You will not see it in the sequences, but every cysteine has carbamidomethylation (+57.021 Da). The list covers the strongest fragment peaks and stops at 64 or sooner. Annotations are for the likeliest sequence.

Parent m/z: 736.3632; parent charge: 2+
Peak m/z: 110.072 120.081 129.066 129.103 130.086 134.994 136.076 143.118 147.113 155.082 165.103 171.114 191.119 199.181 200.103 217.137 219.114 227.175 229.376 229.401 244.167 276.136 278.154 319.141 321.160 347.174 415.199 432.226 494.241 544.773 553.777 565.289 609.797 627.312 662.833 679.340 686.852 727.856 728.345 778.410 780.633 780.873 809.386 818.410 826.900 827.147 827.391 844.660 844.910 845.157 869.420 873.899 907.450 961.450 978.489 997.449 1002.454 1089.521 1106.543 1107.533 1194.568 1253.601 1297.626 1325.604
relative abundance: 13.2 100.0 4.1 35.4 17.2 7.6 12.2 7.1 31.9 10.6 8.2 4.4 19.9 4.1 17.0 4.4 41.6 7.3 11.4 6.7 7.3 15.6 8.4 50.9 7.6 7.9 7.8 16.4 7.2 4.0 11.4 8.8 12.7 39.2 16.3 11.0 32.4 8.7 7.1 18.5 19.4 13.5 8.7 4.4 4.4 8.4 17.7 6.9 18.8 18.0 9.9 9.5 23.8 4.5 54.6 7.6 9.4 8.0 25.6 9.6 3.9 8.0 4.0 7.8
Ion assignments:
147.113: y1
278.154: y2
679.340: y5
778.410: y6
907.450: y7
978.489: y8
1106.543: y9
553.777: y9++
627.312: y10++
662.833: y11++
219.114: b2
494.241: b4
1194.568: b10
129.103: y1-H2O
130.086: y1-NH3
1089.521: y9-NH3
544.773: y9-H2O++
191.119: a2
727.856: parent-NH3++
200.103: QA internal
276.136: FQ internal
347.174: AFQ internal
120.081: imm(F)
Best candidate: FAFQAEVNRMMK (confidence 99%)
Modified residues: none | Molecular formula: C65H102N18O17S2 | Monoisotopic mass: 1470.7112 Da | Precursor mass error: +0.5 ppm | Matched intensity: 54% | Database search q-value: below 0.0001 | Organism: Mus musculus

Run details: Material from Mus musculus was analysed. Conditions of this sample: material: primary hepatocytes; genotype: liver-specific Cluh knockout. Proteins were proteolysed with trypsin. Instrument used: Q Exactive. Fragmentation used: HCD.